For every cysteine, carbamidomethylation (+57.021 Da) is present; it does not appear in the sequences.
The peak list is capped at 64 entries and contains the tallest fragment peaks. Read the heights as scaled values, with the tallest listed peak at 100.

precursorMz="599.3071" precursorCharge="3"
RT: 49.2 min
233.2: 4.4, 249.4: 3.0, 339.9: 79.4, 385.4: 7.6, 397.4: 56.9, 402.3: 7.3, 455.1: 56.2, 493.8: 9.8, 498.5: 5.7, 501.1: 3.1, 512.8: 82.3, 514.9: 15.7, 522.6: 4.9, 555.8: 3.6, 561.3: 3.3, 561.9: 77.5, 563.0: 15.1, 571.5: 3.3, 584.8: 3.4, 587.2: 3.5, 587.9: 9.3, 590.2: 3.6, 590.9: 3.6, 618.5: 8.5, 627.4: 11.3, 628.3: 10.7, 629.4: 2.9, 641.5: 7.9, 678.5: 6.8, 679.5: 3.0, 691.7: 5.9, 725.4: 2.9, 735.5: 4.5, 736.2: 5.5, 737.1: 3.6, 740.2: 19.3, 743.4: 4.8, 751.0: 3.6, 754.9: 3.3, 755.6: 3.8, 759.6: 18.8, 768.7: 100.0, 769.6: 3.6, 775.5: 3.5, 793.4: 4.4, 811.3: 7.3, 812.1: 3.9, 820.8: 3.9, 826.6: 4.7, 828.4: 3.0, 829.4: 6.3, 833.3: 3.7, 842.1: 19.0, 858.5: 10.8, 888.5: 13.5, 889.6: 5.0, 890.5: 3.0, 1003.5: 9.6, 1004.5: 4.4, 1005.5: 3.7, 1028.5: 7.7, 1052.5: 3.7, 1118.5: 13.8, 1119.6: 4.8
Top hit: IFGPKETDDDYIARR (firm, 99%)
Calculated monoisotopic mass: 1794.8901 Da
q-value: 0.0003
Source protein: Osmotically-inducible protein OsmY (GGE66_006290, A0A7W7E3V8)
Residues: 70-84
Protein's organism: Rhizobium leguminosarum
Ion assignments: y3 at 402.3, y5 at 678.5, y5²⁺ at 339.9, y6 at 793.4, y6²⁺ at 397.4, y7²⁺ at 455.1, y10²⁺ at 627.4, y12²⁺ at 740.2, y13²⁺ at 768.7, y14²⁺ at 842.1, y14³⁺ at 561.9, b8 at 888.5, b9 at 1003.5, b10 at 1118.5, b11²⁺ at 641.5, y6-H2O at 775.5, y10-H2O²⁺ at 618.5, y13-H2O²⁺ at 759.6, a2 at 233.2, y5+i at 679.5, b8+i at 889.6, b9+i at 1004.5, b10+i at 1119.6

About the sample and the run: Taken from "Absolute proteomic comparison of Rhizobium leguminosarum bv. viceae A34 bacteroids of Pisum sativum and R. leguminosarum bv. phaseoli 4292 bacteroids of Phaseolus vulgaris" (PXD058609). Sample details: material: root nodule bacteroids. Enzyme: trypsin. The measurements used LTQ Orbitrap as the mass spectrometer and CID for fragmentation. Fragment tolerance: 0.5 m/z.